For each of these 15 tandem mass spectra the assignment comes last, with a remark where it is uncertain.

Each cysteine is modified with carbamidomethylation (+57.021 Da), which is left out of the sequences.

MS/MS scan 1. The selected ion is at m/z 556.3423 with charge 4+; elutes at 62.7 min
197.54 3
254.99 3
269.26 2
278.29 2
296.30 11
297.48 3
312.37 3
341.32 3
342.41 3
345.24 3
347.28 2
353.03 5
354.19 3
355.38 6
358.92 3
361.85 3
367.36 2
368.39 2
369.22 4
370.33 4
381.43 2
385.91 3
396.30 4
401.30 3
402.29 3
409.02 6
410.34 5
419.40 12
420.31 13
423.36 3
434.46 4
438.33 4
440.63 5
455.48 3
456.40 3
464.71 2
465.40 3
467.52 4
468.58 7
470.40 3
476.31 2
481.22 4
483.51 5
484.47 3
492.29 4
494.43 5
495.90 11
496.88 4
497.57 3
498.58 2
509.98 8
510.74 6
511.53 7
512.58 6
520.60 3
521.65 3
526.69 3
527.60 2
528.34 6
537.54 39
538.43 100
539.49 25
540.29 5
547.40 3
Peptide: none found

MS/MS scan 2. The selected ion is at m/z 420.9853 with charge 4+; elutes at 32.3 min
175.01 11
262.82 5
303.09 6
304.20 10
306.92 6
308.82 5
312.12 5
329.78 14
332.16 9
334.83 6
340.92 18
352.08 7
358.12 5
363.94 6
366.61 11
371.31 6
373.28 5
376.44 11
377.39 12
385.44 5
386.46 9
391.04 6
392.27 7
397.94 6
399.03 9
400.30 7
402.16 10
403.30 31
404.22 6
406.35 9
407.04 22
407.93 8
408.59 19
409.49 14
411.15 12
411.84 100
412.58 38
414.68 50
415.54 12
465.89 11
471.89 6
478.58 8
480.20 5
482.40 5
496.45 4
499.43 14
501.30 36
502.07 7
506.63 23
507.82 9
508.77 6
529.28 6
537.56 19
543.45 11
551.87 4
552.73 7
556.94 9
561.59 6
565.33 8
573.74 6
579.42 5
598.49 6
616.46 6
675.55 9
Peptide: ANRPLQANAEPFKPK (moderate)
Fragment matches: y9^2 or y4-H2O 501.30, y14^3 537.56, y7^2 408.59, b6^2 340.92, y13^3 499.43, y10^3 377.39, y8^2 465.89, b7^2 376.44, y10^2 565.33, y5 616.46

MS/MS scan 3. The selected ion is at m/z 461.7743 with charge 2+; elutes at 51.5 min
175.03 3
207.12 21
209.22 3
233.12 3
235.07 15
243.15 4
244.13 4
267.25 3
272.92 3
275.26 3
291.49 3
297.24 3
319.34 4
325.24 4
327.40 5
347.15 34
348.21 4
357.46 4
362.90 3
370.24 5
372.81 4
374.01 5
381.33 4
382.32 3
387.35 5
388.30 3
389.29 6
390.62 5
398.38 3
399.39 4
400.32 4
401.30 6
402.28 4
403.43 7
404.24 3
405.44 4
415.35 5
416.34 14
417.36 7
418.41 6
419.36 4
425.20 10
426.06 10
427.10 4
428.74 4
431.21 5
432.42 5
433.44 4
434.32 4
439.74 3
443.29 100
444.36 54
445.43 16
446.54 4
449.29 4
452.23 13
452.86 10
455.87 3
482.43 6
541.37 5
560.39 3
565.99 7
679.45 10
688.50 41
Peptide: SFFALLPK (moderate)
Fragment matches: y6 688.50, a2 207.12, b2 235.07, b6 679.45, a4 425.20, precursor-H2O^2 452.86, y5 541.37, y2 244.13

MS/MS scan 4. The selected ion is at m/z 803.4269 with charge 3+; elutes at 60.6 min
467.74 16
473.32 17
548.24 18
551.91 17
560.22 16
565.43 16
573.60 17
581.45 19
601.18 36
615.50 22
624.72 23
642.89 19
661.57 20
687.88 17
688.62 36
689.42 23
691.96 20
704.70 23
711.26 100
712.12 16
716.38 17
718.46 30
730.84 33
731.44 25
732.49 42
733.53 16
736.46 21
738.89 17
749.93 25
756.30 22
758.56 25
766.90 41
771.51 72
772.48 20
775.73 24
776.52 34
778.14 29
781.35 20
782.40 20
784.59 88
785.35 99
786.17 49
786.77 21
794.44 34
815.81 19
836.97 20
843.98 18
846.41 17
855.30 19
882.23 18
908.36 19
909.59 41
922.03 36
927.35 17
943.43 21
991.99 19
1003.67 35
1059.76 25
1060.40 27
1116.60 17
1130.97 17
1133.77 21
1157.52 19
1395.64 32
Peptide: no peptide assigned

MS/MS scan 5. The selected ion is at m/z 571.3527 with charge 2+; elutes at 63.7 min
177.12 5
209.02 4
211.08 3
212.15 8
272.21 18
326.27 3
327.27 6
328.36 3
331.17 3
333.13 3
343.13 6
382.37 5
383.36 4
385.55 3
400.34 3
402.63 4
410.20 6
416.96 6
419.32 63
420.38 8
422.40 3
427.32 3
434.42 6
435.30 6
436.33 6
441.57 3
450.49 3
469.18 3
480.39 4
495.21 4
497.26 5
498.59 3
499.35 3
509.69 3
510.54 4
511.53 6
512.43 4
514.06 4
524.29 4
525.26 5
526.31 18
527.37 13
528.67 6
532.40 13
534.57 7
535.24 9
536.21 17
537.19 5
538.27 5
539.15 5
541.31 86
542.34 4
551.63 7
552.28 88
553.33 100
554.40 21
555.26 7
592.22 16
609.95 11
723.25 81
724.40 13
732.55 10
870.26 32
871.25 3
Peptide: not identified

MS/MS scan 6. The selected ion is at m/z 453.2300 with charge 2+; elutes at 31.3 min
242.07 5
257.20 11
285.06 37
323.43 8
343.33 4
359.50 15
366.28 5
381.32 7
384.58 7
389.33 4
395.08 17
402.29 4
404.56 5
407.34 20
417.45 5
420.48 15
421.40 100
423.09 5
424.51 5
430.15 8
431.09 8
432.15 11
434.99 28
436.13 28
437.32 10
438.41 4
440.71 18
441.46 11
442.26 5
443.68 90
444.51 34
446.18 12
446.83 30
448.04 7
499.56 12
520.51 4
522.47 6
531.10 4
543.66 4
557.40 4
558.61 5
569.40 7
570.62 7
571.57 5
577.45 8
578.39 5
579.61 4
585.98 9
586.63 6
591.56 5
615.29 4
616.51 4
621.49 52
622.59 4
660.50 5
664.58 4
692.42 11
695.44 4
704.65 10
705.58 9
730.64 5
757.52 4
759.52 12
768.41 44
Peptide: HFVDM[Oxidation]LK (strong)
PTMs: oxidation on M5
Explained intensity: 23%
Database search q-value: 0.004
Species: Trypanosoma brucei
Fragment matches: y5 621.49, y6 768.41, b2 285.06, y3 407.34, b6 759.52, a2 257.20, y4 522.47, b3-H2O 366.28, y3-H2O 389.33, y5 M+1 622.59

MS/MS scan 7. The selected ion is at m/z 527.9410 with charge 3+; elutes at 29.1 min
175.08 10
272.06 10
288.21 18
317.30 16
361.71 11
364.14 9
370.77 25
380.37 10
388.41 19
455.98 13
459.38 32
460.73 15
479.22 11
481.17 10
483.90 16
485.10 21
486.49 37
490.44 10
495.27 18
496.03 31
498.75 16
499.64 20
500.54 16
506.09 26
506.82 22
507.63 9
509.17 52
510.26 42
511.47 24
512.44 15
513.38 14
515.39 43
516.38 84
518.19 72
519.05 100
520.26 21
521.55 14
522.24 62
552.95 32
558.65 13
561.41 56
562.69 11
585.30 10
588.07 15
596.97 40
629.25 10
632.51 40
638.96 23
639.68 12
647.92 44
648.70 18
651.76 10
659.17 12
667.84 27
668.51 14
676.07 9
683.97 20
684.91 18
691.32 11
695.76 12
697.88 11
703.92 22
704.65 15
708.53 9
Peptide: unassigned

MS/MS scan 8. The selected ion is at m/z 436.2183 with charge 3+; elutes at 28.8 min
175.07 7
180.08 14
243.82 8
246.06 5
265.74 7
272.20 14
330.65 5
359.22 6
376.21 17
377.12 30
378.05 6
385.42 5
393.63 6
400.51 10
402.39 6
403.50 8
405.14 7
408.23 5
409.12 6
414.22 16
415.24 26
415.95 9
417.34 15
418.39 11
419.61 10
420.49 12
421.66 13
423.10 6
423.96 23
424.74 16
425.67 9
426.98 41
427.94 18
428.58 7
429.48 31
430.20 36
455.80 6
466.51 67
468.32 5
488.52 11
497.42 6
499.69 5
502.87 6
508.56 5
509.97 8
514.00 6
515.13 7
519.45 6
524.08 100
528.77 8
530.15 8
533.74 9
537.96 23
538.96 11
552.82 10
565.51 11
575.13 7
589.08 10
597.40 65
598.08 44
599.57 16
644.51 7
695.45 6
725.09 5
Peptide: IM[Oxidation]DTRADEIAR (moderate)
Fragment matches: y9^2 524.08, y8^2 466.51, y10^2 597.40, precursor-H2O^3 430.20, b3 376.21, y4 488.52, y7^2 415.95, y1 175.07, y3 359.22, y2 246.06

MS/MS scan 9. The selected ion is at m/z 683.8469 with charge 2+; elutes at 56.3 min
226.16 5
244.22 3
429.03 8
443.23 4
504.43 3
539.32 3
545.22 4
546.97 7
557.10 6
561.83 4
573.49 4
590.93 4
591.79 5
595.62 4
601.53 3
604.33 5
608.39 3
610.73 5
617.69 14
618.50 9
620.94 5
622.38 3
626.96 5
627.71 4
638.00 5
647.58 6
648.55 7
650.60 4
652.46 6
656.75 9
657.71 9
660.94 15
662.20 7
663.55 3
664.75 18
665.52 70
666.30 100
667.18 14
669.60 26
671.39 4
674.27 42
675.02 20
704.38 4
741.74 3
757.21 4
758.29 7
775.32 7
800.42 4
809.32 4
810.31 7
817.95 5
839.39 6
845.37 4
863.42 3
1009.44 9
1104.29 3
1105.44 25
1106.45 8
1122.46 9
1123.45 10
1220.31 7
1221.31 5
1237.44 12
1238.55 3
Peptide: no peptide assigned

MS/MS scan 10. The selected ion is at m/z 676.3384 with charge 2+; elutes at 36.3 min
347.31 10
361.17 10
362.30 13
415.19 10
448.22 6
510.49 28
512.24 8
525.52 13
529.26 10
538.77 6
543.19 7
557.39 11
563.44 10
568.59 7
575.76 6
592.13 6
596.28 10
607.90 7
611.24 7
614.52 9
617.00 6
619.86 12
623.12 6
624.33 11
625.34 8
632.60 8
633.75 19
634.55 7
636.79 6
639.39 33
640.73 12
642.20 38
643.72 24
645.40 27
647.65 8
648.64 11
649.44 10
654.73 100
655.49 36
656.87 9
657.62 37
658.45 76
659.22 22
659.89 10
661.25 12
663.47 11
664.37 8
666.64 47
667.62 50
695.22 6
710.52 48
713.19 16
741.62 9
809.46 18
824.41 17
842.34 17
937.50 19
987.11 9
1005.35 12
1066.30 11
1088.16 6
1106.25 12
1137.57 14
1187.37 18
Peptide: unassigned

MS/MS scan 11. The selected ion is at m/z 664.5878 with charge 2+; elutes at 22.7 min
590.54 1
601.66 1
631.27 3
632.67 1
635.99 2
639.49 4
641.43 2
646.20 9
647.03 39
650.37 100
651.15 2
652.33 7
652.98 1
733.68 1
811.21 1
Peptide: unassigned

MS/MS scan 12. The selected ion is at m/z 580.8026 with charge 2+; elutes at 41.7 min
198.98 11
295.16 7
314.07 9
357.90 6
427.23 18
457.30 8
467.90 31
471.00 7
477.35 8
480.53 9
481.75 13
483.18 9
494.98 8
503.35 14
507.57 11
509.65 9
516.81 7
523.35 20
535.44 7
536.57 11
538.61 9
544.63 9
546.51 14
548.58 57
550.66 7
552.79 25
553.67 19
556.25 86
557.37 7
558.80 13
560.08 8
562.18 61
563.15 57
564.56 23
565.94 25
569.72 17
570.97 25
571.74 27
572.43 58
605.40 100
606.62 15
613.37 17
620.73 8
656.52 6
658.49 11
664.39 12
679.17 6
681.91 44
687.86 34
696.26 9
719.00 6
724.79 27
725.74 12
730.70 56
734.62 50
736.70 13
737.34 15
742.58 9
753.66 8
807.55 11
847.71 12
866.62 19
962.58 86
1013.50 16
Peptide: unassigned

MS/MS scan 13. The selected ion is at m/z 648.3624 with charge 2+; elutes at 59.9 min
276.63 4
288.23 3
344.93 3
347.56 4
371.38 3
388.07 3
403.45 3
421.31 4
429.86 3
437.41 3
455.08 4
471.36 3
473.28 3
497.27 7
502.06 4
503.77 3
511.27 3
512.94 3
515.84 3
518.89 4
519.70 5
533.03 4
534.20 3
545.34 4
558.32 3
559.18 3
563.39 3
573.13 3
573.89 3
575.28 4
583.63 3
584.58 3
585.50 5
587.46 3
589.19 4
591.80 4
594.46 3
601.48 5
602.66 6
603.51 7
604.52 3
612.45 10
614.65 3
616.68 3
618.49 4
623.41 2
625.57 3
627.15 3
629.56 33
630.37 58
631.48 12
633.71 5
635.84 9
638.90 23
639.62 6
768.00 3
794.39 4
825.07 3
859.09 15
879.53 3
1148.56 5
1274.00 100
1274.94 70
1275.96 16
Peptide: GNAKGSPVGGPAKR (weak)
Fragment matches: precursor-H2O^2 638.90, b7 612.45, b6-H2O 497.27, y6 585.50, y5-NH3 511.27, b4 371.38, y4 471.36

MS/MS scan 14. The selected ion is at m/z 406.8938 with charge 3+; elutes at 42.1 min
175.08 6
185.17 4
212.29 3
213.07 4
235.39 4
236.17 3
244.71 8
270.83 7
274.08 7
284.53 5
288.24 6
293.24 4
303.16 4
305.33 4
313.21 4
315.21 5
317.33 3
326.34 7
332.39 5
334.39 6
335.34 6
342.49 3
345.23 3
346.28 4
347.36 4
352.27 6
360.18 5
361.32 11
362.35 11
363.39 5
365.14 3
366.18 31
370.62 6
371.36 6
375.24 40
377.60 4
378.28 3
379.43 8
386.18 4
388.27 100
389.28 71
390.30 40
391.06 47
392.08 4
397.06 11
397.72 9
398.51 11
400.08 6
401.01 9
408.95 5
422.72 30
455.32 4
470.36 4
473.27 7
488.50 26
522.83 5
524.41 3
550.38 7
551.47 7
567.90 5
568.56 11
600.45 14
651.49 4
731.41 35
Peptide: SHMVLYITVR (very strong)
PTMs: none
Explained intensity: 27%
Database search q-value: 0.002
Species: Trypanosoma brucei
Fragment matches: y3 375.24, b6 731.41, b6^2 366.18, b7^2 422.72, y4 488.50, b5 568.56, precursor-H2O^3 401.01, y1 175.08, y5 651.49, b4 455.32

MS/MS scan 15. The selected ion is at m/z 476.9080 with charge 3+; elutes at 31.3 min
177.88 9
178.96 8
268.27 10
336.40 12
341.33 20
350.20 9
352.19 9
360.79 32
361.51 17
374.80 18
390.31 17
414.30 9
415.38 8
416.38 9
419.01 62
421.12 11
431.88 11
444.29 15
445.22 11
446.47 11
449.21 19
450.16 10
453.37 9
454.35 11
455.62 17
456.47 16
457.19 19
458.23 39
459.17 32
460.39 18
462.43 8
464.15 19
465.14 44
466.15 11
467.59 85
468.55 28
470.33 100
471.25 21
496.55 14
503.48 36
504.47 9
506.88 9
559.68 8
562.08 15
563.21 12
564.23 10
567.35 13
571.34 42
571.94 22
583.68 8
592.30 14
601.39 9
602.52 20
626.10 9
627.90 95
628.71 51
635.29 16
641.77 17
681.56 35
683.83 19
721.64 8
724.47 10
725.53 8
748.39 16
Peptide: CKECGINALHVK (moderate)
Fragment matches: b8^2 467.59, b8-H2O^2 458.23, y6 681.56, y6^2 341.33, b6^2 374.80, b11^2 641.77, b6 748.39, b10^2 592.30, y5 567.35, b7^2 431.88

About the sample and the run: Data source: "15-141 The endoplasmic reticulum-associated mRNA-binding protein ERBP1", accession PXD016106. The sample is from Trypanosoma brucei. The study characterises the Trypanosoma brucei ER-associated mRNA-binding protein ERBP1. Proteins co-purifying with TAP-tagged ERBP1 from bloodstream-form cells were identified by LC-MS in three independent experiments, with TAP-GFP cell lines as control. Enzyme used for proteolysis: trypsin. Setup: LTQ Orbitrap, CID. Low-resolution MS/MS; allow 0.5 m/z on fragment masses.